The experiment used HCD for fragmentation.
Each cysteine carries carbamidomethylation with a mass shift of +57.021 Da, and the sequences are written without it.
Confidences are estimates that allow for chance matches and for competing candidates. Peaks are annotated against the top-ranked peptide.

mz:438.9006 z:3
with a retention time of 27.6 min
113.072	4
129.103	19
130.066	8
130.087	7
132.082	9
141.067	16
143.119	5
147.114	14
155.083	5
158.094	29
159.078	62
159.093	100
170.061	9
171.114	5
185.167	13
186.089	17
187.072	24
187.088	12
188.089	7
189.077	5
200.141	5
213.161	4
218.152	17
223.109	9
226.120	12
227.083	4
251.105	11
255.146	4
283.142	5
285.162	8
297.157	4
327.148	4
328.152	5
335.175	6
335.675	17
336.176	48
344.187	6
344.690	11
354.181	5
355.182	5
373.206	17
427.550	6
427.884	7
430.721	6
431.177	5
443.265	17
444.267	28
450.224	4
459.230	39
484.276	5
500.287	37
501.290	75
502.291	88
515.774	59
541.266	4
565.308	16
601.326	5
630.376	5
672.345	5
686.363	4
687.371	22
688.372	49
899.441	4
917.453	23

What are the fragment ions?
147.114 y1 +K, 218.152 y2 +A, 630.376 y5 +KFH, 373.206 y6²⁺ +D, 430.721 y7²⁺ +D, 917.453 y8 +G, 459.230 y8²⁺, 515.774 y9²⁺ +L, 344.187 y9³⁺, 565.308 y10²⁺ +V, 186.089 b2 +NA, 129.103 y1-H2O, 130.087 y1-NH3, 200.141 y2-H2O, 899.441 y8-H2O, 450.224 y8-H2O²⁺, 158.094 a2

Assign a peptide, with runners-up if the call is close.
{"NAVLGDDKFHAK": "99%"}